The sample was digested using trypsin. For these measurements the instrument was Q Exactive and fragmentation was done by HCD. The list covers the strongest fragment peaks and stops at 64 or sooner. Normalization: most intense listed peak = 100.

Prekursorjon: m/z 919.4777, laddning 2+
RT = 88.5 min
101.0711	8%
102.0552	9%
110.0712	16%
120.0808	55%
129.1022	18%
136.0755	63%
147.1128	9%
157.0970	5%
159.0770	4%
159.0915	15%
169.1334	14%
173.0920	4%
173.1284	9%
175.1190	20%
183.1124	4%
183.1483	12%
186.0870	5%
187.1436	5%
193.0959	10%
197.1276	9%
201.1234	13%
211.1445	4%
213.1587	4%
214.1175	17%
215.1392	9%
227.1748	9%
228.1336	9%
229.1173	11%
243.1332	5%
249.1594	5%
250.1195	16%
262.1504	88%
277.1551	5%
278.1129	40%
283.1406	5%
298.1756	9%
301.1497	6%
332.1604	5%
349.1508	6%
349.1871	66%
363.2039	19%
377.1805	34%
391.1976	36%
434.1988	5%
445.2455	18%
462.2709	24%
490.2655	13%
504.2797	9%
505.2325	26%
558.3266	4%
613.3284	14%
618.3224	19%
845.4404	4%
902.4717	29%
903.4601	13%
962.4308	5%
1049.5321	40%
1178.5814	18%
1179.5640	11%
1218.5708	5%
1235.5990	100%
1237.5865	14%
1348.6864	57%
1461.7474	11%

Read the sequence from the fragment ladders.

For precursor m/z 919.4777 and charge 2+: neutral mass 1836.941 Da.

With water plus a proton (19.018) as the starting point, the y ladder from the C-terminus reads:
y1 175.1190: +156.1012 = R
y2 262.1504: +87.0314 = S
y4 434.1988: +172.0484 = maybe D + G; order not shown
y5 505.2325: +71.0337 = A
y6 618.3224: +113.0899 = L/I
y8 845.4404: +227.1180 = maybe L/I + N, or Q + V; order not shown
y9 902.4717: +57.0313 = G
y10 1049.5321: +147.0604 = F
y11 1178.5814: +129.0493 = E
y12 1235.5990: +57.0176 = G
y13 1348.6864: +113.0874 = L/I
From the end of the y ladder to the whole peptide (MH+): 489.26 = an unresolved gap

From a start of one proton (1.007), the b ions read from the N-terminal end:
b 157.0970: +156.0897 = maybe R, or G + V; order not shown
b 214.1175: +57.0205 = G
b 377.1805: +163.0630 = Y
b 490.2655: +113.0850 = L/I

From these steps alone: [156.0897 Da]GYLLGEFG[227.1180 Da]LA[172.0484 Da]SR. Each L may be isoleucine.

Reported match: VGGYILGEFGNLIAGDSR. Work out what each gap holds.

- VG: calculated 156.090, observed 156.0897
- NL: calculated 227.127, observed 227.1180
- GD: calculated 172.048, observed 172.0484
Whole peptide: calculated 1836.937 Da, measured 1836.941.

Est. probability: 0.99
Fragment assignments: {"immonium E": 102.0552, "immonium F": 120.0808, "a2": 129.1022, "immonium Y": 136.0755, "b2": 157.0970, "y1": 175.1190, "b3": 214.1175, "internal IL": 227.1748, "internal NL": 228.1336, "internal YI-CO": 249.1594, "y2": 262.1504, "internal YI": 277.1551, "internal GGY": 278.1129, "a4": 349.1871, "b4": 377.1805, "internal GGYI": 391.1976, "y4": 434.1988, "a5": 462.2709, "b5": 490.2655, "y5": 505.2325, "y6": 618.3224, "y8": 845.4404, "y9": 902.4717, "y10": 1049.5321, "y11": 1178.5814, "y12-NH3": 1218.5708, "y12": 1235.5990, "y13": 1348.6864, "b15": 1461.7474}